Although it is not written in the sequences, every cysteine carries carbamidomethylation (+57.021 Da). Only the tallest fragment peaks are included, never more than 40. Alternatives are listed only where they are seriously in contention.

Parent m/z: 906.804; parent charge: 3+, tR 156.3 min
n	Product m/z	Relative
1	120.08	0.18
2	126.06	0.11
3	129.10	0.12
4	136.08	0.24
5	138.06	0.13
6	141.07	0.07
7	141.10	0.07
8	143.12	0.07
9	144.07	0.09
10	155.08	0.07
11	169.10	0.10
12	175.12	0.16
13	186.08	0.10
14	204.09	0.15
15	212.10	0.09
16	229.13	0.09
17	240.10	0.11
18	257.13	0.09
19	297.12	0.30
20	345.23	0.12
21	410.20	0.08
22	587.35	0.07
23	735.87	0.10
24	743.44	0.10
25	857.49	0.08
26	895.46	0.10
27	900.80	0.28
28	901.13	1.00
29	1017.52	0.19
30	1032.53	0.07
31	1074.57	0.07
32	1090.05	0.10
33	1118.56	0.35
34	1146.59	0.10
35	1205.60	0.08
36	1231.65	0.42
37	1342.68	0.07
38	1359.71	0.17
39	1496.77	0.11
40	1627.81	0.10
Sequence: no reliable match
Neutral mass: 2717.390 Da

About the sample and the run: The sample is from Bombyx mori. Proteolytic enzyme: trypsin. The fragmentation method was HCD, and the measurements were made on Q Exactive HF.